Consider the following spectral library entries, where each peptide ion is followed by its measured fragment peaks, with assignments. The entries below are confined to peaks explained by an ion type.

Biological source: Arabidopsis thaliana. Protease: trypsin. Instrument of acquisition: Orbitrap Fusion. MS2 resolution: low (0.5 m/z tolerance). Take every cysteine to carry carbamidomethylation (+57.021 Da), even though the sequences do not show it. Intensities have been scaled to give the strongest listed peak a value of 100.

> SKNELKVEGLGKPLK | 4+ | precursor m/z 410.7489
• peak_mz:129.17 | height:100.0 | ann:y1-H2O
• peak_mz:147.08 | height:20.2 | ann:y1
• peak_mz:260.17 | height:8.7 | ann:y2
• peak_mz:357.23 | height:19.3 | ann:y3
• peak_mz:441.17 | height:6.1 | ann:b4-H2O
• peak_mz:485.26 | height:5.5 | ann:y4
• peak_mz:542.44 | height:10.3 | ann:y5
• peak_mz:647.37 | height:10.0 | ann:y12-NH3++ or y12-H2O++
• peak_mz:712.56 | height:4.8 | ann:y7
• peak_mz:841.62 | height:3.7 | ann:y8
Certainty: almost certain

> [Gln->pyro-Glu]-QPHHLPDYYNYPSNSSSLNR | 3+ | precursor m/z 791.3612
• peak_mz:136.10 | height:48.6 | ann:immonium Y
• peak_mz:175.12 | height:13.8 | ann:y1
• peak_mz:483.22 | height:13.4 | ann:b4
• peak_mz:489.17 | height:12.5 | ann:y4
• peak_mz:568.07 | height:30.3 | ann:b9++
• peak_mz:576.43 | height:19.5 | ann:y5
• peak_mz:596.42 | height:58.2 | ann:b5
• peak_mz:624.98 | height:14.1 | ann:b10++
• peak_mz:676.44 | height:17.8 | ann:b6-NH3 or y17+++
• peak_mz:693.55 | height:25.2 | ann:b6
• peak_mz:808.44 | height:34.1 | ann:b7
• peak_mz:809.32 | height:13.4 | ann:b7 iso1
• peak_mz:864.46 | height:35.7 | ann:y8
• peak_mz:943.50 | height:17.0 | ann:y9-H2O or a8
• peak_mz:961.47 | height:100.0 | ann:y9
• peak_mz:962.54 | height:54.1 | ann:y9 iso1
• peak_mz:971.36 | height:27.1 | ann:b8
• peak_mz:1124.51 | height:14.6 | ann:y10
• peak_mz:1134.70 | height:20.5 | ann:b9
Certainty: almost certain

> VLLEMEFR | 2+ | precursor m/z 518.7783
• peak_mz:157.16 | height:2.0 | ann:y1-H2O
• peak_mz:175.13 | height:9.3 | ann:y1
• peak_mz:185.14 | height:67.4 | ann:a2
• peak_mz:213.12 | height:36.3 | ann:b2
• peak_mz:305.19 | height:4.8 | ann:y2-NH3
• peak_mz:322.20 | height:21.4 | ann:y2
• peak_mz:326.14 | height:3.7 | ann:b3
• peak_mz:451.25 | height:5.3 | ann:y3
• peak_mz:565.31 | height:2.7 | ann:y4-NH3
• peak_mz:582.32 | height:37.5 | ann:y4
• peak_mz:583.38 | height:13.2 | ann:y4 iso1
• peak_mz:693.27 | height:5.9 | ann:y5-H2O
• peak_mz:711.36 | height:52.4 | ann:y5
• peak_mz:712.32 | height:16.4 | ann:y5 iso1
• peak_mz:807.40 | height:3.6 | ann:y6-NH3
• peak_mz:824.39 | height:100.0 | ann:y6
• peak_mz:825.36 | height:45.3 | ann:y6 iso1
• peak_mz:937.51 | height:17.1 | ann:y7
• peak_mz:938.50 | height:10.4 | ann:y7 iso1
Certainty: almost certain

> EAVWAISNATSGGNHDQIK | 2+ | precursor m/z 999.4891
• peak_mz:159.10 | height:50.9 | ann:immonium W
• peak_mz:201.15 | height:100.0 | ann:b2
• peak_mz:557.31 | height:55.4 | ann:b5
• peak_mz:757.49 | height:48.0 | ann:b7
• peak_mz:990.25 | height:65.2 | ann:parent-H2O++
• peak_mz:1127.46 | height:50.6 | ann:y11
• peak_mz:1328.59 | height:44.1 | ann:y13
Certainty: almost certain